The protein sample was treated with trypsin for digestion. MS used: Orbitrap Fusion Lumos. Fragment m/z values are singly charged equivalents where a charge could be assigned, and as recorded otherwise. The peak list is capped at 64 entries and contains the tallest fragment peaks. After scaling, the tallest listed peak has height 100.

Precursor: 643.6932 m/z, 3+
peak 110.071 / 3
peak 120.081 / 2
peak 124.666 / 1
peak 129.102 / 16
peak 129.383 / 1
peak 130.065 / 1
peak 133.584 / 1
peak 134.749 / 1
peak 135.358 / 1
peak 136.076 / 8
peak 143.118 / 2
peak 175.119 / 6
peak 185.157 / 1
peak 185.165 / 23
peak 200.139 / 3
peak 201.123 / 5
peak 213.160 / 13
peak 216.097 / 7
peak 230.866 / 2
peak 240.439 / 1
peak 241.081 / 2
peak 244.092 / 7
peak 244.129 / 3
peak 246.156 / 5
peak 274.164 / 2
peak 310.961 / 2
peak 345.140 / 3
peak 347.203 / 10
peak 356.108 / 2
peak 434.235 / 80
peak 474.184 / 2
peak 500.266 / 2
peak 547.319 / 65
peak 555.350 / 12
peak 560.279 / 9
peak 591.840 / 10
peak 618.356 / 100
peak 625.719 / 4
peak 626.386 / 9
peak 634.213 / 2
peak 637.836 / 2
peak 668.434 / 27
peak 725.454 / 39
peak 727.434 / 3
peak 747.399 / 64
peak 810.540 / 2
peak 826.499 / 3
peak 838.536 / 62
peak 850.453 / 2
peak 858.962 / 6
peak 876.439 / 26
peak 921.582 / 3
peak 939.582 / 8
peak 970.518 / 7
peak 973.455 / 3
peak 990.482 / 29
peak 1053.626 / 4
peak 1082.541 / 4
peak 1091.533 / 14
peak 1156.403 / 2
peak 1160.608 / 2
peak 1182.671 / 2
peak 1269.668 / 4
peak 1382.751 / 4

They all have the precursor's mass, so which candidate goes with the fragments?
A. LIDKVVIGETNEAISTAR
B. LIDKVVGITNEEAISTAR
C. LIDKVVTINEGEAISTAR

Candidate B. The counts of b and y ions that match are 14 for A, 19 for B and 13 for C.

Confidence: 99%
Assignments: 175.12 y1 | 246.16 y2 | 347.20 y3 | 434.24 y4 | 547.32 y5 | 274.16 y5++ | 618.36 y6 | 747.40 y7 | 876.44 y8 | 990.48 y9 | 1091.53 y10 | 668.43 b6 | 725.45 b7 | 838.54 b8 | 939.58 b9 | 1053.63 b10 | 1182.67 b11 | 591.84 b11++ | 1382.75 b13 | 973.46 y9-NH3 | 921.58 b9-H2O | 810.54 a8 | 201.12 int. IS | 216.10 int. TN | 244.09 int. NE | 244.13 int. DK | 345.14 int. TNE | 474.18 int. TNEE